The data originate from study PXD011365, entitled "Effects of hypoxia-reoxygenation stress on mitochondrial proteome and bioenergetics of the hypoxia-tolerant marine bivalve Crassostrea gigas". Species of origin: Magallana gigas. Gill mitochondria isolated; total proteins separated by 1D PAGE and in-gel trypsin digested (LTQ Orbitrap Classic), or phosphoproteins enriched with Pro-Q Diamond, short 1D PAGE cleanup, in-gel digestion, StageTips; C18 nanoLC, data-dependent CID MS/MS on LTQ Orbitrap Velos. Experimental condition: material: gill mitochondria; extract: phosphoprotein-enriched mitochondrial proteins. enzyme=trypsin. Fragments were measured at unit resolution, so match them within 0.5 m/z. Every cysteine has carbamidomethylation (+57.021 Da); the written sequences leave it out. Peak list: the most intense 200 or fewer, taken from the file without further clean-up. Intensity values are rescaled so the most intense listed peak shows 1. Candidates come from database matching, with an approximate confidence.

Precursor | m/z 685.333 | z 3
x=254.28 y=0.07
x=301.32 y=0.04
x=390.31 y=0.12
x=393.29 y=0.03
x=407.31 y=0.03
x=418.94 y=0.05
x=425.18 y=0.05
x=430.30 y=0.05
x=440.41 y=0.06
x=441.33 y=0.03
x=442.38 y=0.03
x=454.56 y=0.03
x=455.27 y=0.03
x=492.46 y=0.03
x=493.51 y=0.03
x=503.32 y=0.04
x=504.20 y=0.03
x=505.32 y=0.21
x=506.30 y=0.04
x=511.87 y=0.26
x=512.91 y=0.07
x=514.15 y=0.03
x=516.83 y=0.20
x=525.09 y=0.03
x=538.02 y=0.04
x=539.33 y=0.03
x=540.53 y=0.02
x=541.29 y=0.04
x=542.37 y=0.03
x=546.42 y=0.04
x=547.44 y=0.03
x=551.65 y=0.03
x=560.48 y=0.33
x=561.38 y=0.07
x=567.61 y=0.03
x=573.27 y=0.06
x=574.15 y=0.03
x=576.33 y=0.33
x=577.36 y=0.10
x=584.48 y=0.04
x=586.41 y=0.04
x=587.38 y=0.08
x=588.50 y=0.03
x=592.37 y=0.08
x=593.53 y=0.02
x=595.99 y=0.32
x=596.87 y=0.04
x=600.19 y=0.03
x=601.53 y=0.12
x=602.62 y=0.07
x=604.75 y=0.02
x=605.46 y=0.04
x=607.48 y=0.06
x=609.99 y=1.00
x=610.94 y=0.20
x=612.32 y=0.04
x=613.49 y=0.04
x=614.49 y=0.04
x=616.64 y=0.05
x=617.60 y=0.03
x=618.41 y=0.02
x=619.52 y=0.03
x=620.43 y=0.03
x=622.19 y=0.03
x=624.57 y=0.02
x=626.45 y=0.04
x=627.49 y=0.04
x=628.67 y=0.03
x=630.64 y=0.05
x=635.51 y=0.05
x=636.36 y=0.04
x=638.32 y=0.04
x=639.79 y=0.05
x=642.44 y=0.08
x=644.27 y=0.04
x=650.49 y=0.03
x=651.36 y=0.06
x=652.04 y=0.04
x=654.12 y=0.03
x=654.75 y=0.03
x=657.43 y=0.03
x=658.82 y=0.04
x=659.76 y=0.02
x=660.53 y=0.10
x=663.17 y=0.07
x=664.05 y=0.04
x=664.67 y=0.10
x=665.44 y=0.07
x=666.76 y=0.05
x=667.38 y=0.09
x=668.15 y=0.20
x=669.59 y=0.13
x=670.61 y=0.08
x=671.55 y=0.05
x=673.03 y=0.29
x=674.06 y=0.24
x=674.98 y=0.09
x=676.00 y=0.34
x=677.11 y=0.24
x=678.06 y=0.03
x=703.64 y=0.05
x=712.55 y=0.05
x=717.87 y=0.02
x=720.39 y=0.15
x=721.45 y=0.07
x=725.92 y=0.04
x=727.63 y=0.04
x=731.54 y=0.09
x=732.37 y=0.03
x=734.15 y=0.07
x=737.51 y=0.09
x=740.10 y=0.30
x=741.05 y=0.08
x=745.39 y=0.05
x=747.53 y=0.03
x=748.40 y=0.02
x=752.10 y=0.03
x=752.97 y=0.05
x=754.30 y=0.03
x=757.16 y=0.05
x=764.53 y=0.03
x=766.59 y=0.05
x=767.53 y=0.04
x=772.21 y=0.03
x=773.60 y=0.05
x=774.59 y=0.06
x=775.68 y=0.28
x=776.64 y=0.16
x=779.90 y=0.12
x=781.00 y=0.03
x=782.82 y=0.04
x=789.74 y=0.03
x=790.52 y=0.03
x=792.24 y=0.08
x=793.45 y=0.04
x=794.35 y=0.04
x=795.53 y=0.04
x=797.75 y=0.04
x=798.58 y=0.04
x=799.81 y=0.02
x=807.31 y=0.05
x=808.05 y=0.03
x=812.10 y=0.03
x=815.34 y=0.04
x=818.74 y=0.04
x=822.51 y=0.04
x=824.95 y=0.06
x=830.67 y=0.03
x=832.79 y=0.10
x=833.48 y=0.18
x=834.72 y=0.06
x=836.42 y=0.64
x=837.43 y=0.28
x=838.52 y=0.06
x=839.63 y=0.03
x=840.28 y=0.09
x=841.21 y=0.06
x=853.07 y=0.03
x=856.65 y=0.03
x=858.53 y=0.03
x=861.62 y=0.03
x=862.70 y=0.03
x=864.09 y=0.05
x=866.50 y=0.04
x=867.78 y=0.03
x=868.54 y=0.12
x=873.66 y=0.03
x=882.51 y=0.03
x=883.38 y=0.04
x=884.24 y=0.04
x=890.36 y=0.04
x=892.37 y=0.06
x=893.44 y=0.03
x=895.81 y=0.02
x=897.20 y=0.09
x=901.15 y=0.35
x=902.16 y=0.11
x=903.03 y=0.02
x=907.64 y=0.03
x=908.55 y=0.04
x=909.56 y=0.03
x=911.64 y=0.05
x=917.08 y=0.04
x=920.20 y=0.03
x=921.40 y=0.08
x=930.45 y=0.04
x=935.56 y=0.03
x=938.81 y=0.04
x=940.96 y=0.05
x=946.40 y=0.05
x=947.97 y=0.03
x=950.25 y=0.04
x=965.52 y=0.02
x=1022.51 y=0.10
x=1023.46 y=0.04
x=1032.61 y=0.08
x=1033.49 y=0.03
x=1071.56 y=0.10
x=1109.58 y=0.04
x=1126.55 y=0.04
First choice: RPHEICDNPVFIADGASR, 0.99
Elemental formula: C87H136N28O28S
Matched intensity: 34%
Precursor neutral mass: 2052.977 Da
Order taken from the database: R1-P2, H3-D7, F11-I12, G15-A16, S17-R18
Marked peaks:
* 609.99 = b10++
* 836.42 = y8
* 901.15 = y16++
* 576.33 = y6
* 560.48 = b9++
* 740.10 = b12++
* 837.43 = y8 13C
* 775.68 = b13++
* 511.87 = b8++
* 505.32 = y5
* 516.83 = y10++
* 390.31 = y4
* 1022.51 = b8
* 577.36 = y6 13C
* 832.79 = y15++ or b14++
* 897.20 = b16++
* 1032.61 = y10
* 254.28 = b2
* 1023.46 = b8 13C
* 908.55 = b7
* 506.30 = y5 13C
* 935.56 = y9
* 909.56 = b7 13C
* 1033.49 = y10 13C